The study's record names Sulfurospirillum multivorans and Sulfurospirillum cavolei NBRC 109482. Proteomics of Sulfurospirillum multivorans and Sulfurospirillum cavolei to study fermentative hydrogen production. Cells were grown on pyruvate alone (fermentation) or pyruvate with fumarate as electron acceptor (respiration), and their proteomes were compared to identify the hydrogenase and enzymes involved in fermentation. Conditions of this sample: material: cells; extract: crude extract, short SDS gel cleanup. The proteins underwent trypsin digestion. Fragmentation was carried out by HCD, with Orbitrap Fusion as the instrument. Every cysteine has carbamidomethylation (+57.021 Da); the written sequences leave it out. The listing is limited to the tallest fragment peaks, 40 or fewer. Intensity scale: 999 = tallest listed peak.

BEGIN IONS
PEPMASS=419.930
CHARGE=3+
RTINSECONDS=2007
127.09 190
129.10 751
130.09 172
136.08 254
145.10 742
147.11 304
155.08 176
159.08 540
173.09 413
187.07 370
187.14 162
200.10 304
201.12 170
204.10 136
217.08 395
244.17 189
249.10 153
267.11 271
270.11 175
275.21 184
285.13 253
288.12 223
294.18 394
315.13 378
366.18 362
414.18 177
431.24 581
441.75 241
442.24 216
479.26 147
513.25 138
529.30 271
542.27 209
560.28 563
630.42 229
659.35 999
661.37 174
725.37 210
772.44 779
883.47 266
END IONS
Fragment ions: y1-H2O (129.10), y1-NH3 (130.09), y1 (147.11), y2 (275.21), b5 (529.30), y5 (630.42)
Peptide: KTAEVVELLKK
Match probability: 0.90
Next best: n/a
Formula: C57H104N14O17
Monoisotopic mass: 1256.7704 Da
Share of listed intensity explained: 15%
Bonds covered: 4 of 10
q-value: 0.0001
Precursor neutral mass: 1256.768 Da
Order not shown by the fragments: K1-V5, E7-L9